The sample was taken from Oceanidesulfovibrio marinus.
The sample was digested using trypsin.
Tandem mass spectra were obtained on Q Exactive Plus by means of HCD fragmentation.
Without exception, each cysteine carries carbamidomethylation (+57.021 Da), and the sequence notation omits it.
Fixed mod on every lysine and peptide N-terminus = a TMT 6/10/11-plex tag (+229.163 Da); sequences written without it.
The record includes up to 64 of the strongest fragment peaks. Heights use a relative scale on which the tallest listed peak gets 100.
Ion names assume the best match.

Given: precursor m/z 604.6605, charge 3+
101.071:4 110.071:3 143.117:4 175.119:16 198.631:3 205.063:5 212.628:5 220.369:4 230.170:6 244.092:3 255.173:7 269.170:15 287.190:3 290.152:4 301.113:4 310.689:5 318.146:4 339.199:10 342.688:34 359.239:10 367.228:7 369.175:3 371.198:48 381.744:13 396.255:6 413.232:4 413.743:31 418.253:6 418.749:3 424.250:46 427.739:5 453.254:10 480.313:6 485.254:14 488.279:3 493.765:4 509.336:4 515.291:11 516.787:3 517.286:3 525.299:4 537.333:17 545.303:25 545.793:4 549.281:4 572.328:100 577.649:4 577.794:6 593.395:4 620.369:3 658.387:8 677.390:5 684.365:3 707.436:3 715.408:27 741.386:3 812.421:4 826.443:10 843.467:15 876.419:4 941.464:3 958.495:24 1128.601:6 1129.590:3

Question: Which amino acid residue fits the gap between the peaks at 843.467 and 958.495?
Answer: The step is 115.028; aspartate (D) has residue mass 115.027 and matches it.

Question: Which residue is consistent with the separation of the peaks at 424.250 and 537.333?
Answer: Between the peaks lies a gap of 113.083, matching leucine or isoleucine (L/I), for which the residue mass is 113.084.

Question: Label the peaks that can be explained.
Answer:
175.119	y1
359.239	y3
488.279	y4
545.303	y5
658.387	y6
715.408	y7
843.467	y8
958.495	y9
1128.601	y11
287.190	b1
424.250	b2
212.628	b2^2+
537.333	b3
269.170	b3^2+
684.365	b4
342.688	b4^2+
741.386	b5
371.198	b5^2+
427.739	b6^2+
485.254	b7^2+
549.281	b8^2+
577.794	b9^2+
826.443	y8-NH3
413.232	y8-H2O^2+
941.464	y9-NH3
620.369	b4-CH4SO
677.390	b5-CH4SO
396.255	a2
509.336	a3
205.063	M[Oxidation]G internal
244.092	DQ internal
301.113	DQG internal
318.146	IM[Oxidation]G internal
101.071	immonium Q
110.071	immonium H
230.170	intact tag

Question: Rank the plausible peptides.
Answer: GHIM[Oxidation]GIDQGLGEAIR
Confidence: high